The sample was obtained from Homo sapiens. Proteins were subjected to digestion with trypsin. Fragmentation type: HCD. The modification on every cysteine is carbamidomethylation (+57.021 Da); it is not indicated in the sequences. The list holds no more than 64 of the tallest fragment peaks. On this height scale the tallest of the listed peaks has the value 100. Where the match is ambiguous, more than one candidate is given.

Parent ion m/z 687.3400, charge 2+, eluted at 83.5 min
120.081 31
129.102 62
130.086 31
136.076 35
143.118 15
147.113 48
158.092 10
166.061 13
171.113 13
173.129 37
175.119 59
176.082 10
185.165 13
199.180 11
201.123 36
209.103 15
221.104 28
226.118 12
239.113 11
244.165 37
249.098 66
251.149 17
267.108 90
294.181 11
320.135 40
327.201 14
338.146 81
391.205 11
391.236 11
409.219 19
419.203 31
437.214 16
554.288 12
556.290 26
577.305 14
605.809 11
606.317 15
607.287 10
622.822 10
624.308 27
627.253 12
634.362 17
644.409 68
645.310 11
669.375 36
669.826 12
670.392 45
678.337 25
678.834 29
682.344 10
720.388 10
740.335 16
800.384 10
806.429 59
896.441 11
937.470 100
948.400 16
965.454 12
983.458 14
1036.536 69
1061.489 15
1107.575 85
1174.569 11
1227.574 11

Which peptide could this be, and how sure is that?
EHAVMHLFYAR 99%

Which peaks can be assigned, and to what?
120.081 [F immonium]; 136.076 [Y immonium]; 143.118 [int. AV-CO]; 158.092 [y1-NH3]; 171.113 [int. AV]; 175.119 [y1]; 209.103 [int. HA]; 239.113 [a2]; 249.098 [b2-H2O]; 251.149 [int. HL]; 267.108 [b2]; 320.135 [b3-H2O]; 338.146 [b3]; 409.219 [y3]; 419.203 [b4-H2O]; 437.214 [b4]; 554.288 [y9²⁺]; 556.290 [y4]; 622.822 [y10²⁺]; 669.375 [y5]; 678.337 [precursor-H2O²⁺]; 678.834 [precursor-NH3²⁺]; 800.384 [b7-H2O]; 806.429 [y6]; 937.470 [y7]; 1036.536 [y8]; 1107.575 [y9]

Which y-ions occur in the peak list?
y1, y3, y4, y5, y6, y7, y8, y9 and y10.

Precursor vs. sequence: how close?
theoretical_mz=687.3428; error=-4.1 ppm.

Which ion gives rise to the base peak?
The peak at m/z 937.470 belongs to y7, i.e. the last 7 residues (MHLFYAR), charge 1+.